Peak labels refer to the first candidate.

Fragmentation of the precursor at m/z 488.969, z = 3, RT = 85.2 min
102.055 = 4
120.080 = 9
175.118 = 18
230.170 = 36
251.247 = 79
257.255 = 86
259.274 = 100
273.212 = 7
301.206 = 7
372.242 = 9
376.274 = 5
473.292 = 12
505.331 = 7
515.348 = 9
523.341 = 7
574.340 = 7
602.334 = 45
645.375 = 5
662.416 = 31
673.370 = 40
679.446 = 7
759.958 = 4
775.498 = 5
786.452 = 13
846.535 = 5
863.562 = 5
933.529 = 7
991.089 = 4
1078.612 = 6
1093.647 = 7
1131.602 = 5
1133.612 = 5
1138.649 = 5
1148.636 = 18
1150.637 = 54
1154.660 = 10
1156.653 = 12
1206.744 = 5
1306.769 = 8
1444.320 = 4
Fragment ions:
ion	m/z
y1	175.118
y3	679.446
y5	863.562
y7	1093.647
b1	301.206
b2	372.242
b3	473.292
b4	602.334
b5	673.370
b6	786.452
b7	933.529
y2-NH3	515.348
y3-NH3	662.416
y4-NH3	775.498
y5-NH3	846.535
y8-NH3²⁺	574.340
a1	273.212
a5	645.375
immonium E	102.055
immonium F	120.080
whole tag	230.170
Assignment: [+229.1629]-AATEAIFK[+229.1629]R 99%
Bonds covered: 8 of 8 | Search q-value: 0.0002 | Protein: GDP-L-fucose synthase (MGAL_10B027456, A0A8B6CCQ1) | Residues: 49-57 | Organism: Mytilus galloprovincialis | Neutral mass: 1463.885 Da | Order not fixed by the main ion series: none

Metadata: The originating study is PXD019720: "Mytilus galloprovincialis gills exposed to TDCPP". The sample under study is from Mytilus galloprovincialis. Conditions of this sample: run type: fraction series; material: gills; mixed conditions: control, solvent control (acetone) and TDCPP 10 µg/L at 7 and 28 days; extract: high pH reversed-phase peptide fraction; fraction: fraction 7. Peptides were produced with trypsin as the protease. Measured on LTQ Orbitrap Elite.